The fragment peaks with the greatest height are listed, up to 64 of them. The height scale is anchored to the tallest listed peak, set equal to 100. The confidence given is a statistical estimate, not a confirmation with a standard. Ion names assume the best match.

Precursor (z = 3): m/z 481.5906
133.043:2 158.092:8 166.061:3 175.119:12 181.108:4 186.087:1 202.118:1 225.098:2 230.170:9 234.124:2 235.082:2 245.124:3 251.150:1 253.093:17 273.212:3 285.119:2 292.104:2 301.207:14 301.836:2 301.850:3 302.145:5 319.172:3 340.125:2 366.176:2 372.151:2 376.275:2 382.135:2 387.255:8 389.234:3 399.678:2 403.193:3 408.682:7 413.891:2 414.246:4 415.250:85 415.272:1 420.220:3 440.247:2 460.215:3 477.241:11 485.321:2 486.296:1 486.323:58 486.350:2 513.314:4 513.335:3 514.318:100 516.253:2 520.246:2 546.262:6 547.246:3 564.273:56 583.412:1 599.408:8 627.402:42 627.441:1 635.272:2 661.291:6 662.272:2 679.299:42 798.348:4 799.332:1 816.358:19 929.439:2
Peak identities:
514.318: b3
415.250: b2
486.323: a3
564.273: y6
627.402: b4
679.299: y7
816.358: y8
253.093: internal-HD
301.207: b1
175.119: y1
477.241: y5
230.170: tag ion
158.092: y1-NH3
599.408: a4
387.255: a2
408.682: y8++
546.262: y6-H2O
661.291: y7-H2O
302.145: y3-NH3
798.348: y8-H2O
273.212: a1
319.172: y3
460.215: y5-NH3
420.220: y4
547.246: y6-NH3
403.193: y4-NH3
245.124: y2-NH3
440.247: b6++
399.678: y8-H2O++
340.125: internal-HDS
366.176: internal-IHD
929.439: y9
662.272: y7-NH3
225.098: internal-HD-CO
251.150: internal-IH
799.332: y8-NH3
Ranked matches: {"[TMT6plex]-ANVIHDSGTGSR": "99%"}
Modifications: a TMT 6/10/11-plex tag on the N-terminus | Chemical formula: C56[13C]4H100N19[15N]O21 | Precursor error: +1.6 ppm | Neutral mass: 1441.750 Da

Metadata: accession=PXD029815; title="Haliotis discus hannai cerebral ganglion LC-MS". The analysed material came from Haliotis discus hannai. Sample details: run type: fraction series; material: cerebral ganglion; time of day: 00:00 (group D) and 12:00 (group L) mixed in TMT set. Protease for the digest: trypsin. The spectra come from LTQ FT, and fragmentation was by HCD.